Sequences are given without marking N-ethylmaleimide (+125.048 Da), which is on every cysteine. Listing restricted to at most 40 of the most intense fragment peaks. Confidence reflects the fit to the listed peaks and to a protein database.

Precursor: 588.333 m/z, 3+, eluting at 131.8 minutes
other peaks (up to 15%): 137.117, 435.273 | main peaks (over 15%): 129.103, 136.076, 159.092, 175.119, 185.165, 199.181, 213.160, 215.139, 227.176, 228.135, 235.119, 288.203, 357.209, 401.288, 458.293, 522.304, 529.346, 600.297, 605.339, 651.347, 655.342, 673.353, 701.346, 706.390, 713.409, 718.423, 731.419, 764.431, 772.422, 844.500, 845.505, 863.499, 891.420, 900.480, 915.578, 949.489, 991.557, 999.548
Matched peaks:
175.119  y1
288.203  y2
435.273  y3
522.304  y4
651.347  y5
764.431  y6
863.499  y7
991.557  y8
673.353  b6
772.422  b7
900.480  b8
999.548  b9
655.342  b6-H2O
185.165  int. VL-CO
213.160  int. VL
228.135  int. VQ
Sequences that fit: {"KQELSSVQVLESFIR": "90%"}
Modified residues: none | Monoisotopic mass: 1761.9625 Da | Backbone bonds with an ion: 9 of 14 | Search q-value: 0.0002 | Source protein: LD05247p (Dmel\CG8839, Q7K2E1) | Species: Drosophila melanogaster | Order not shown by the fragments: K1-S6

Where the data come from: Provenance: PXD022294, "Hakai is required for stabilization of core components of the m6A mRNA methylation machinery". Organism of origin: Drosophila melanogaster. Conditions of this sample: strain: S2R+; material: cells; silac mix: Hakai knockdown (heavy) vs lacZ control knockdown (light), forward. Peptides were produced with trypsin as the protease. Instrument and fragmentation method: Q Exactive Plus, HCD.